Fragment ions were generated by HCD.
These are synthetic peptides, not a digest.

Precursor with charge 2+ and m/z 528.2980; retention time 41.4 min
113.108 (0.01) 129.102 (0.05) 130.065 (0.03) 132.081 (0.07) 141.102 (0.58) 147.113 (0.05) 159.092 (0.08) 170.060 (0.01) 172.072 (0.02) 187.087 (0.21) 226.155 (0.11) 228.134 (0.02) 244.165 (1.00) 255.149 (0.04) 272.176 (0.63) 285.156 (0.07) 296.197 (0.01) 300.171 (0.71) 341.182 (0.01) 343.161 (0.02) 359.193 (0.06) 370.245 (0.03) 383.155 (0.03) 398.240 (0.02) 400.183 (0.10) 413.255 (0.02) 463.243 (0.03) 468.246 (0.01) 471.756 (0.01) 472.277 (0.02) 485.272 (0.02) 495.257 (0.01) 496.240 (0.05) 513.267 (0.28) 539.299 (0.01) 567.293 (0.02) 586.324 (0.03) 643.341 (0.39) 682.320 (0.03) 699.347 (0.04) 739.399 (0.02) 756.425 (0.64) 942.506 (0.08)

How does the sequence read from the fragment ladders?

At charge 2+, a precursor m/z of 528.2980 gives a neutral mass of 1054.581 Da.

y series from the C-terminal end, starting value H2O + H+ (19.018):
y1 147.113: +128.095 = K
y2 244.165: +97.052 = P
y3 359.193: +115.028 = D
y4 472.277: +113.084 = L/I
y5 586.324: +114.047 = N
y6 643.341: +57.017 = G
y7 756.425: +113.084 = L/I
y8 942.506: +186.081 = W
Going from the last y ion to the whole peptide (MH+): 113.08 = L/I

Reading from the N-terminal end, the b series starts at a proton (1.007):
b2 300.171: +299.164 = possibly L/I + W (order not shown)
b3 413.255: +113.084 = L/I

The peptide in the match is LWIGNLDPK, at 1054.581 Da by calculation. The steps do not tell L from I, so the letters chosen there are not shown by the ladders.

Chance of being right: 99%
Assigned peaks:
| m/z | ion |
|---|---|
| 129.102 | y(1)-18 |
| 147.113 | y(1) |
| 159.092 | Imm-W |
| 172.072 | int GN |
| 226.155 | y(2)-18 |
| 228.134 | int NL |
| 244.165 | y(2) |
| 272.176 | a(2) |
| 285.156 | int IGN |
| 300.171 | b(2) |
| 341.182 | y(3)-18 |
| 343.161 | int NLD |
| 359.193 | y(3) |
| 398.240 | int IGNL |
| 400.183 | int GNLD |
| 413.255 | b(3) |
| 463.243 | y(8)-17(2+) |
| 471.756 | y(8)(2+) |
| 472.277 | y(4) |
| 567.293 | b(5)-17 |
| 586.324 | y(5) |
| 643.341 | y(6) |
| 739.399 | y(7)-17 |
| 756.425 | y(7) |
| 942.506 | y(8) |